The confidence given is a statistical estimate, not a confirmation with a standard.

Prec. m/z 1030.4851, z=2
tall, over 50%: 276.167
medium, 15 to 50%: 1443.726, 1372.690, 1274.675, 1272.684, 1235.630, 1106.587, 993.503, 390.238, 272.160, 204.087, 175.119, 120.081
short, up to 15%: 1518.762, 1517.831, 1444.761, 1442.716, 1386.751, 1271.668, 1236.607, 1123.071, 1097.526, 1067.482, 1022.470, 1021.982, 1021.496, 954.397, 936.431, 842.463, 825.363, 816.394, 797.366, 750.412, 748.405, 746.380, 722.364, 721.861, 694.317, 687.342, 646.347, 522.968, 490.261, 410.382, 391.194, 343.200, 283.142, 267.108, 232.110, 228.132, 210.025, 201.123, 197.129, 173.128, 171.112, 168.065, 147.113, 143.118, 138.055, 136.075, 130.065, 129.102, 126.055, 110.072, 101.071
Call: GLEEGMAHEINEFIVDTR
Assignment confidence: highly likely
Alternative assignments: none
PTMs: none | Theoretical neutral mass: 2058.9681 Da | Error: -6.0 ppm | Backbone bonds with an ion: 12 of 17 | Protein: Uncharacterized protein (DPMN_118122, A0A9D4JN80)
Assignments:
| m/z | ion |
|---|---|
| 175.119 | y1 |
| 276.167 | y2 |
| 391.194 | y3 |
| 490.261 | y4 |
| 750.412 | y6 |
| 993.503 | y8 |
| 1106.587 | y9 |
| 1235.630 | y10 |
| 1372.690 | y11 |
| 1443.726 | y12 |
| 722.364 | y12^2+ |
| 816.394 | y14^2+ |
| 171.112 | b2 |
| 825.363 | b8 |
| 954.397 | b9 |
| 1067.482 | b10 |
| 936.431 | y16-H2O^2+ |
| 143.118 | a2 |
| 272.160 | a3 |
| 797.366 | a8 |
| 1021.496 | parent-H2O^2+ |
| 1021.982 | parent-NH3^2+ |
| 267.108 | internal-HE |
| 110.072 | immonium H |
| 120.081 | immonium F |

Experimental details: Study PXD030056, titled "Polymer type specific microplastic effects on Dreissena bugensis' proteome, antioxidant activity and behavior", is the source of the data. The analysed material came from Dreissena rostriformis bugensis. Conditions of this sample: material: digestive gland. Digestion: trypsin. Spectra from Q Exactive HF-X.